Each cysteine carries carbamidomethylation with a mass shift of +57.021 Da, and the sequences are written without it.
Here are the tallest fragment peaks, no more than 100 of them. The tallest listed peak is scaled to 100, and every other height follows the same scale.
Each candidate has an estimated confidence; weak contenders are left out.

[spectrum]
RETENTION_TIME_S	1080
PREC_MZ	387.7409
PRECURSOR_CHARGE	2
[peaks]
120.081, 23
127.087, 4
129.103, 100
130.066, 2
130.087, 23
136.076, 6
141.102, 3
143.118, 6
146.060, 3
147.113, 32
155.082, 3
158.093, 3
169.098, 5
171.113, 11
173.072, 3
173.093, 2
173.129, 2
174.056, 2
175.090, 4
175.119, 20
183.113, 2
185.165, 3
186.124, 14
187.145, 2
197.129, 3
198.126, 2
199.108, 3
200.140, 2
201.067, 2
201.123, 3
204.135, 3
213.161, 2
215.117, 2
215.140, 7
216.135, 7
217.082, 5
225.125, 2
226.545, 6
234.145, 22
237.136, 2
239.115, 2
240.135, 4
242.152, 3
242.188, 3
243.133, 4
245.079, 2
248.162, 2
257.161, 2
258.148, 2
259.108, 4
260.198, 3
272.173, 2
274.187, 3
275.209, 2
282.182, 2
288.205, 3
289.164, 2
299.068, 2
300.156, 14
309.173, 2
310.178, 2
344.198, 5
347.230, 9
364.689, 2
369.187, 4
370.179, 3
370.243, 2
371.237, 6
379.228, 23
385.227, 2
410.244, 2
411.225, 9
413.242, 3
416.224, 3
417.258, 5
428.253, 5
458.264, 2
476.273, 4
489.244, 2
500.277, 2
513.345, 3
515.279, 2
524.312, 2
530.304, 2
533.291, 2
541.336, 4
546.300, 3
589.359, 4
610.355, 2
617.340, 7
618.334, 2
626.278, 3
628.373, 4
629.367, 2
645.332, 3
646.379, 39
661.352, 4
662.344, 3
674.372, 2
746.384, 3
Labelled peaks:
147.113  y(1)
234.145  y(2)
347.230  y(3)
476.273  y(4)
589.359  y(5)
646.379  y(6)
186.124  b(2)
428.253  b(4)
541.336  b(5)
628.373  b(6)
129.103  y(1)-H2O
130.087  y(1)-NH3
216.135  y(2)-H2O
458.264  y(4)-H2O
169.098  b(2)-NH3
282.182  b(3)-NH3
410.244  b(4)-H2O
411.225  b(4)-NH3
524.312  b(5)-NH3
610.355  b(6)-H2O
513.345  a(5)
379.228  precursor-NH3 2+
300.156  internal GLE
413.242  internal GLEI
Top hit: KGLEISK
Assignment confidence: 90%
Chemical formula: C34H63N9O11 | Calculated monoisotopic mass: 773.4647 Da

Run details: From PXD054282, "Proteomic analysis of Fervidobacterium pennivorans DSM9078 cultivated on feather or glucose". Sample organism: Fervidobacterium pennivorans DSM 9078. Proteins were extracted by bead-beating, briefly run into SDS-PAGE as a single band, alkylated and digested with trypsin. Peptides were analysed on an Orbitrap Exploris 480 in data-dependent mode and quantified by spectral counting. Proteins were proteolysed with trypsin. Spectrometer: Orbitrap Exploris 480.